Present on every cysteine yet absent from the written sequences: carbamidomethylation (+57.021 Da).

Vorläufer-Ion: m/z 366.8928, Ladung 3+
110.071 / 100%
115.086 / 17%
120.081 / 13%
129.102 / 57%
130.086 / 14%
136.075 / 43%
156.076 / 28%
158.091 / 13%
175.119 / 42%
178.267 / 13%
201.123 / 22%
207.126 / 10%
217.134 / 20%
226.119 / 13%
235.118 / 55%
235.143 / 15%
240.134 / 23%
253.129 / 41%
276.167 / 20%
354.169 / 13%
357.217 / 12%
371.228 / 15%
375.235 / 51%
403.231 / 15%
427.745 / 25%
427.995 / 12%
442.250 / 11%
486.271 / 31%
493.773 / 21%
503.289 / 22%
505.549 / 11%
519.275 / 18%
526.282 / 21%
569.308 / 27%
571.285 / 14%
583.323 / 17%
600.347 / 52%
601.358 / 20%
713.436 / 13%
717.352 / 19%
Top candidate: KEKLPQVTR
Chance of being right: 99%
Alternative assignments: none
Molecular formula: C48H87N15O14; Calculated mass: 1097.6557 Da; Error: +0.8 ppm; Matched intensity: 31%; Protein match: Actin-like protein 6A (ACTL6A, O96019); Neutral mass: 1097.657 Da
Fragment assignments: {"y5": 600.347, "y3": 375.235, "y1": 175.119, "y4-NH3": 486.271, "b2-H2O": 240.134, "y4": 503.289, "y2": 276.167, "y5-NH3": 583.323, "int EKL": 371.228, "y1-NH3": 158.091, "y6": 713.436, "y6^2": 357.217}

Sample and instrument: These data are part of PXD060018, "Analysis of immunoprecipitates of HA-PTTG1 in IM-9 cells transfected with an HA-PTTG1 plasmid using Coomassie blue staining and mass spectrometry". The sample is from Homo sapiens. The study identifies proteins interacting with PTTG1 in the myeloma cell line IM-9. Experimental condition: strain: IM-9; material: cells; genotype: overexpression of HA-PTTG1; treatment: anti-HA immunoprecipitation (bait HA-PTTG1); extract: anti-HA agarose immunoprecipitate, SDS-PAGE gel bands. Digestion: trypsin. Instrument: LTQ Orbitrap, HCD.